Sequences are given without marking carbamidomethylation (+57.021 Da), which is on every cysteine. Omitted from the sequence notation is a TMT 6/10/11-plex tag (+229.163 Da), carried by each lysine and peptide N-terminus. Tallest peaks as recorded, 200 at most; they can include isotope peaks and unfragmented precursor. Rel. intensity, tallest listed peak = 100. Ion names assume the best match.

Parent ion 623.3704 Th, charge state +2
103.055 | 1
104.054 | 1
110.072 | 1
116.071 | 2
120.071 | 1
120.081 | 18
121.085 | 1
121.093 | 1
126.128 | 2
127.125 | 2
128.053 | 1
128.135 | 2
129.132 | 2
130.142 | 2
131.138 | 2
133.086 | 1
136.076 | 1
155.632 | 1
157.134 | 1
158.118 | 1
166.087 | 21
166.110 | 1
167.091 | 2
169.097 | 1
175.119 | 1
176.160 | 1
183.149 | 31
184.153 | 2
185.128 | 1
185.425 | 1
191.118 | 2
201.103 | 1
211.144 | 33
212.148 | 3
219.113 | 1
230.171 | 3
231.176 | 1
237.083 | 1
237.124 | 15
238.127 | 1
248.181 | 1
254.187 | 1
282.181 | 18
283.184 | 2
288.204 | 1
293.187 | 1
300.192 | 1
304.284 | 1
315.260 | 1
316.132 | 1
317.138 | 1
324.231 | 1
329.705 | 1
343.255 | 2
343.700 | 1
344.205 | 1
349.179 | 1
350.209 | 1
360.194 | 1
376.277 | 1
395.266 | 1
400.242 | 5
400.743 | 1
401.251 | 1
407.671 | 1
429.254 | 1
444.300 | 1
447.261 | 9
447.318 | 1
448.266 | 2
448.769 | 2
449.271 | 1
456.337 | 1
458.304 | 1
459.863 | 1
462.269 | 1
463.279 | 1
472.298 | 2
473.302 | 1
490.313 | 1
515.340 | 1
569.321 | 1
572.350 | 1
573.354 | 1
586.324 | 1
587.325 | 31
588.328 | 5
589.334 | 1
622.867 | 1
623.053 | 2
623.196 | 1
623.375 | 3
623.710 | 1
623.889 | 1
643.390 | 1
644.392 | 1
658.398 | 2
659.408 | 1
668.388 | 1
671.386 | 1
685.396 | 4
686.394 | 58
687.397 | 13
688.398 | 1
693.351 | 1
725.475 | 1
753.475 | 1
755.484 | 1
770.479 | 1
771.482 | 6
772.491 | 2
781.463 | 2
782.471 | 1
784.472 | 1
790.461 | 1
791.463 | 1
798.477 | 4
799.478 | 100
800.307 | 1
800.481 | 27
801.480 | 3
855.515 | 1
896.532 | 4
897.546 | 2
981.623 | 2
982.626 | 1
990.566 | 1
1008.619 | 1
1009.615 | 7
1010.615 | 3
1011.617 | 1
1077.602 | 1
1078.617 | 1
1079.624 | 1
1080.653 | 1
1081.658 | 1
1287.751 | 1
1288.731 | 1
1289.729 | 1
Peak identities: y1 +F at 166.087, y2 +A at 237.124, y3 +L at 350.209, y4 +P at 447.261, b1 +L at 343.255, b2 +E at 472.298, b3 +D at 587.325, b4 +V at 686.394, b5 +L at 799.478, b6 +P at 896.532, b7 +L at 1009.615, b8 +A at 1080.653, y2-18 at 219.113, b4-18 at 668.388, b5-18 at 781.463, a1 at 315.260, a2 at 444.300, a4 at 658.398, a5 at 771.482, a7 at 981.623, internal LA-28 at 157.134, internal LP-28 at 183.149, internal LA at 185.128, internal LP at 211.144, internal PLA at 282.181, internal LPL at 324.231, internal LPLA at 395.266, immonium F at 120.081, intact tag at 230.171, reporter at 126.128, reporter at 127.125, reporter at 128.135, reporter at 129.132, reporter at 130.142, reporter at 131.138, immonium F iso1 at 121.085, y1 iso1 at 167.091, internal LP-28 iso1 at 184.153, internal LP iso1 at 212.148, intact tag iso1 at 231.176, y2 iso1 at 238.127, internal PLA iso1 at 283.184, y4 iso1 at 448.266, y4 iso2 at 449.271, b2 iso1 at 473.302, b3 iso1 at 588.328, b3 iso2 at 589.334, b4 iso1 at 687.397, b4 iso2 at 688.398, a5 iso1 at 772.491, b5-18 iso1 at 782.471, b5 iso1 at 800.481, b5 iso2 at 801.480, a7 iso1 at 982.626, b7 iso1 at 1010.615, b7 iso2 at 1011.617, b8 iso1 at 1081.658
Ranked matches:
  LEDVLPLAF, 99%
Precursor error: +3.5 ppm
Share of listed intensity explained: 88%
Bonds covered: 8 of 8
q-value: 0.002
Protein match: Heterochromatin protein 1-binding protein 3 (Hp1bp3, Q6P747)
Cleavage: one end was not made by the enzyme

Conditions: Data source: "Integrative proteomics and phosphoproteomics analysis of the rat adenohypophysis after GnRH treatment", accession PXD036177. Derived from Rattus norvegicus. Experimental condition: material: adenohypophysis; multiplexed conditions: negative control and GnRH (gonadorelin) treated. Enzymatic digestion was performed using trypsin. Fragmentation: HCD; instrument: Q Exactive HF.